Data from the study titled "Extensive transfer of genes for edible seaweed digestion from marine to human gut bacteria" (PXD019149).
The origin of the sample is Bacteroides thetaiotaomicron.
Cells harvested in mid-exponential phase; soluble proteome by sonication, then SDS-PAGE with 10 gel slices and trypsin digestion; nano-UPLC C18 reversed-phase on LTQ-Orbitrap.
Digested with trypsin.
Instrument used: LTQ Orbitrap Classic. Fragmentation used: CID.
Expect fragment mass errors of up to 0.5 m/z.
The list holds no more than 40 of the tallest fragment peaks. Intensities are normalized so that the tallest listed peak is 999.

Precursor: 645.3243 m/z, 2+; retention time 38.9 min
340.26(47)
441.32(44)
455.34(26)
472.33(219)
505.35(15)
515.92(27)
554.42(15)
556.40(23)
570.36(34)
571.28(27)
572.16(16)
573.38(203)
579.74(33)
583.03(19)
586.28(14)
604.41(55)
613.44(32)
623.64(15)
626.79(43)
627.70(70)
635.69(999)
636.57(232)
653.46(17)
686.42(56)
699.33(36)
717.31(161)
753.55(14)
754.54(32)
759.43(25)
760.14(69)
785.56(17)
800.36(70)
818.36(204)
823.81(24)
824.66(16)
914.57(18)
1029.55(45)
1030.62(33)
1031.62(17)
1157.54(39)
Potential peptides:
#1 M[Oxidation]LDEVLTPNKN: 0.99
Modifications: oxidation on M1 | Chemical formula: C54H92N14O20S | Error: +0.6 ppm | From protein: ATP synthase subunit b (atpF, Q8A9U9) | Residues: 157-167 | Taxon: Bacteroides thetaiotaomicron | Observed mass: 1288.634 Da | Residues the ladder does not order: M1-V5, P8-K10
Identified fragments:
455.34	y4-NH3
472.33	y4
556.40	y5-NH3
573.38	y5
586.28	b5-H2O
604.41	b5
686.42	y6
699.33	b6-H2O
717.31	b6
800.36	b7-H2O
818.36	b7
1157.54	b10